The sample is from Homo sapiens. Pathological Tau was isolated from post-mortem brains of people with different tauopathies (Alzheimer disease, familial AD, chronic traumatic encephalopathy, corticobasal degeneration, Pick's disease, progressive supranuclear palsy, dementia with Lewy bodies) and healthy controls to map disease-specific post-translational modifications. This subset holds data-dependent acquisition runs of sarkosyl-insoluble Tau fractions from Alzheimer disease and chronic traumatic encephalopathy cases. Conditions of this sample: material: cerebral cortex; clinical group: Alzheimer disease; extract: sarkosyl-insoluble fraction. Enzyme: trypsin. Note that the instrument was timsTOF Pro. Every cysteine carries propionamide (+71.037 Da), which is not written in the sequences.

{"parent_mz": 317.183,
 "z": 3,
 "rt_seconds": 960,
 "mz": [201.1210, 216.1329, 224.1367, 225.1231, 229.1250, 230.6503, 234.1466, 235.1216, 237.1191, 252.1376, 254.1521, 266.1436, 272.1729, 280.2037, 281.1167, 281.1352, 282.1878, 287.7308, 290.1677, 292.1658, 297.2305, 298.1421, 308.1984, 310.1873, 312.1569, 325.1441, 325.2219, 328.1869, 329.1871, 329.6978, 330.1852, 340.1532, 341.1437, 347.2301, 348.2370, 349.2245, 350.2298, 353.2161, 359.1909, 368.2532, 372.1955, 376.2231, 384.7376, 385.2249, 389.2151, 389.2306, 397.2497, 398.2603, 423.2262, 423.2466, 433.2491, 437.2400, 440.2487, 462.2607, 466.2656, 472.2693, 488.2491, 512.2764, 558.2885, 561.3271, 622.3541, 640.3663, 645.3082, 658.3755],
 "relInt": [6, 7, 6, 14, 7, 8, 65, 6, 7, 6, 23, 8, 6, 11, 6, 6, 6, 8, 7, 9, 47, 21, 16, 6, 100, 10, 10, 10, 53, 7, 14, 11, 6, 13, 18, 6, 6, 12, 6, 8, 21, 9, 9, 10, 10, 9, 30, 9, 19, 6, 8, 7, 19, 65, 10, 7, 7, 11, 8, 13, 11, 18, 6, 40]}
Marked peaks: {"216.13": "y(2)-H2O", "234.15": "y(2)", "292.17": "b(2)", "312.16": "internal PVD", "325.22": "internal KPV", "328.19": "internal VDL", "329.70": "y(6)++", "347.23": "y(3)", "372.20": "b(3)-NH3", "384.74": "y(7)-H2O++", "385.22": "y(7)-NH3++", "389.22": "b(3)", "440.25": "internal KPVD", "462.26": "y(4)", "512.28": "internal PVDLS", "561.33": "y(5)", "640.37": "y(6)-H2O", "658.38": "y(6)"}
Proposed sequence: YKPVDLSK (0.98)
Intensity explained: 45%
Bond coverage: 5 of 7
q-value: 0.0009